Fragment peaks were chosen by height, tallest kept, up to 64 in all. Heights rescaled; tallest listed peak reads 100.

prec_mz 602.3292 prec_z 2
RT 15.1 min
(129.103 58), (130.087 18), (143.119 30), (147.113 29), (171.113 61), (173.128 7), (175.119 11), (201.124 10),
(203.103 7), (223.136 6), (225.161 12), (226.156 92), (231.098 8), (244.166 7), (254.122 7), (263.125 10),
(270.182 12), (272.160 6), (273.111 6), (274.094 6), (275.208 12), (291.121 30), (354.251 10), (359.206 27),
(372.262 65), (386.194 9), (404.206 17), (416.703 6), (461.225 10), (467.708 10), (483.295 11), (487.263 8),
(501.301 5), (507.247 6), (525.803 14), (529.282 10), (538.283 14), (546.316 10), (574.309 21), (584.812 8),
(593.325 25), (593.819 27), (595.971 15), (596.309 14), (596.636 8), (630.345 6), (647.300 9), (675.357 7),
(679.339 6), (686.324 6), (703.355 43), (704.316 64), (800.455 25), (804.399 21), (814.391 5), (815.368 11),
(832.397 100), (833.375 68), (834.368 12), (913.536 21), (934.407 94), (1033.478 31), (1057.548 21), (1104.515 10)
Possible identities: {"H(+15.99)HLGLEEPKK": "possible", "HH(+15.99)LGLEEPKK": "unlikely"}
Peak labels (best match): {"129.103": "y1-H2O", "130.087": "y1-NH3", "143.119": "internal LG-CO", "147.113": "y1", "171.113": "internal LG", "226.156": "internal PK", "263.125": "a2", "273.111": "b2-H2O", "275.208": "y2", "291.121": "b2", "354.251": "y3-H2O", "372.262": "y3", "386.194": "b3-H2O", "404.206": "b3", "416.703": "b7²⁺", "461.225": "b4", "483.295": "y4-H2O", "501.301": "y4", "525.803": "y9²⁺", "529.282": "b9²⁺", "546.316": "a5", "574.309": "b5", "593.325": "precursor-H2O²⁺", "593.819": "precursor-NH3²⁺", "630.345": "y5", "675.357": "a6", "703.355": "b6", "800.455": "y7", "804.399": "a7", "814.391": "b7-H2O", "832.397": "b7", "913.536": "y8", "1057.548": "b9"}

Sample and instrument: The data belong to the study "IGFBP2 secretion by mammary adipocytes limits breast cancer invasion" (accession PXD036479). The sample was sourced from Homo sapiens. The proteins had been digested by trypsin. Instrument: Q Exactive HF; fragmentation: HCD.